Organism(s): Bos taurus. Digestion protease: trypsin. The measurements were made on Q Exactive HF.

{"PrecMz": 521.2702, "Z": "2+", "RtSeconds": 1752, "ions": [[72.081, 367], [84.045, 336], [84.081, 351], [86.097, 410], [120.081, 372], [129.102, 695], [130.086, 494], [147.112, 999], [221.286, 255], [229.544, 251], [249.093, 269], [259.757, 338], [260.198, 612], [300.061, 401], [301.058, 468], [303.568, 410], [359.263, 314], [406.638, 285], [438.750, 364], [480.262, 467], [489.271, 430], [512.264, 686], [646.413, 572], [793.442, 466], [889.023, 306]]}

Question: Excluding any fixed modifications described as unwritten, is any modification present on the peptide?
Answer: Affirmative: oxidation on M1 and oxidation on M3.

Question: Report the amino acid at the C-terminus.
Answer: Lysine, i.e. K.

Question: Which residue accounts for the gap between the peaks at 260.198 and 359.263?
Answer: Difference 99.065, in line with valine (V) (residue mass 99.068).

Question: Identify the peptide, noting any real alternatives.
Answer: M[Oxidation]TM[Oxidation]STVVLK 99%

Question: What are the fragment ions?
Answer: 72.081 imm. V | 84.081 imm. K-NH3 | 86.097 imm. L/I | 129.102 y1-H2O+ | 130.086 y1-NH3+ | 147.112 y1+ | 249.093 b2+ | 260.198 y2+ | 359.263 y3+ | 438.750 y8-H2O++ | 489.271 p-CH4SO++ | 512.264 p-H2O++ | 646.413 y6+ | 793.442 y7+

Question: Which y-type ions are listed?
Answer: y1, y2, y3, y6 and y7.